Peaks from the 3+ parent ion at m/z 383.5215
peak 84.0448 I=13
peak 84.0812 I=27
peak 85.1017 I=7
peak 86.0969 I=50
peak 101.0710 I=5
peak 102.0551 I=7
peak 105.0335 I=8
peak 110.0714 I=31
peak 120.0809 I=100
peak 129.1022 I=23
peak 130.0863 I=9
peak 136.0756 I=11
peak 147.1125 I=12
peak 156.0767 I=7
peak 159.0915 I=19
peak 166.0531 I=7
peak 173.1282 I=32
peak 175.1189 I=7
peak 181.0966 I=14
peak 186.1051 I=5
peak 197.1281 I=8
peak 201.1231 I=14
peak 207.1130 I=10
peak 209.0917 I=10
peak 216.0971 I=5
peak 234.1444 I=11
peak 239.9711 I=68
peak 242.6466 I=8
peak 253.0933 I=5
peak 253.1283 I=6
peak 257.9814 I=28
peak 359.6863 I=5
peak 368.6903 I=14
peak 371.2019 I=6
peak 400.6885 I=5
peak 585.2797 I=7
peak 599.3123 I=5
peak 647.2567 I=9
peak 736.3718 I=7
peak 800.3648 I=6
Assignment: EPWHDLHSK
Probability correct: 99%
Modifications: none | Calculated mass: 1147.5411 Da | Precursor error: +1.4 ppm | Bonds covered: 6 of 8 | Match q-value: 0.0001 | Observed mass: 1147.543 Da
Annotation: 147.1125 y1, 234.1444 y2, 371.2019 y3, 186.1051 y3^2, 242.6466 y4^2, 599.3123 y5, 736.3718 y6, 368.6903 y6^2, 129.1022 y1-18, 130.0863 y1-17, 359.6863 y6-18^2, 209.0917 b2-18, 647.2567 b5-18, 102.0551 a1, 84.0448 immonium E-18, 84.0812 immonium K-17, 86.0969 immonium L/I, 110.0714 immonium H, 159.0915 immonium W

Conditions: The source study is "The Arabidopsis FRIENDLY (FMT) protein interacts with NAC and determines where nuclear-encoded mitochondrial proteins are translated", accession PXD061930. This one is from Arabidopsis thaliana. Conditions of this sample: material: seedlings; time: 8 days growth, 6 h biotin labelling; medium: liquid medium; extract: streptavidin-purified biotinylated proteins, on-bead trypsin digest. Digested with trypsin. Source instrument: Q Exactive Plus.